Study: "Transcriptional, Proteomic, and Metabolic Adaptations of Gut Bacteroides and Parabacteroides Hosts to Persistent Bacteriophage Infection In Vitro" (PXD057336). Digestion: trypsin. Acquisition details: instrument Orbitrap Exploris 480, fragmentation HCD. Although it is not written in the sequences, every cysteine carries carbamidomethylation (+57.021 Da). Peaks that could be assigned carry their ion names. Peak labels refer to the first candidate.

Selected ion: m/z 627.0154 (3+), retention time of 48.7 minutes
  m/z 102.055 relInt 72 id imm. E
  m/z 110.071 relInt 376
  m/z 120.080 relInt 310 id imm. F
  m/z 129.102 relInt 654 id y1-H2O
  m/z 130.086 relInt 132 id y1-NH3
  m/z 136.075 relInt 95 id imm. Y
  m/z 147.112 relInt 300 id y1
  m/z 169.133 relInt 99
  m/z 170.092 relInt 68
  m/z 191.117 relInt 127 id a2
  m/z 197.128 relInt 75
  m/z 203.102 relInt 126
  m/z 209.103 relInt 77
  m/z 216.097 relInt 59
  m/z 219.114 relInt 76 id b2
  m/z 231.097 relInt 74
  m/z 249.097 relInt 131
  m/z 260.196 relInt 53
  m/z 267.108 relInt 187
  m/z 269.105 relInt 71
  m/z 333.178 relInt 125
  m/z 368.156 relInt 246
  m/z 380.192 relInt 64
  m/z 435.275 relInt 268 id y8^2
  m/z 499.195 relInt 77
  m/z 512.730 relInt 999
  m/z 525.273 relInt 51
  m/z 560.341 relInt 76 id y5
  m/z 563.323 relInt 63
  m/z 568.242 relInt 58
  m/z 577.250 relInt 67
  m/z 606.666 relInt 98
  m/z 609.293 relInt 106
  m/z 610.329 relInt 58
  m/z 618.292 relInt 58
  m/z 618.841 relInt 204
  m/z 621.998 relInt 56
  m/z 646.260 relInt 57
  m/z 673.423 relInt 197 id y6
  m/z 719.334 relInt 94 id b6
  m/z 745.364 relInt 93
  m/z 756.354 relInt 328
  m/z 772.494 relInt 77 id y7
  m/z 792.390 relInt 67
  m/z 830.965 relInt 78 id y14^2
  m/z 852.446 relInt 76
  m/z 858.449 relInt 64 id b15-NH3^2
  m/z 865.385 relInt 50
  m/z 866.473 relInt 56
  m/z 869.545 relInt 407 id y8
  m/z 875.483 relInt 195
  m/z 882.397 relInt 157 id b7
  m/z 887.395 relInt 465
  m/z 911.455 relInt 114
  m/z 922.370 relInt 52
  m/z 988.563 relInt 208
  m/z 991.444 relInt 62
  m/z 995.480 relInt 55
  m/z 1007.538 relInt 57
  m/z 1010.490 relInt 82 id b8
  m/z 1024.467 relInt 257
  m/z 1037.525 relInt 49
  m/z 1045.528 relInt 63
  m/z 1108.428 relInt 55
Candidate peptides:
- FANKEEYKPVIIQTAK	0.99
Mods: none | Chemical formula: C87H139N21O25 | Calculated monoisotopic mass: 1878.0251 Da | Precursor error: -0.4 ppm | Intensity explained: 35% | Cleavages seen: 8 of 15 | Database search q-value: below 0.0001
Further peaks fit a co-eluting peptide: TEHMFFEGEK, 2+, precursor 627.77. Ions: b2 231.097, y3 333.178, b3 368.156, b4 499.195, b5 646.260, y6 756.354, y7 887.395, b7 922.370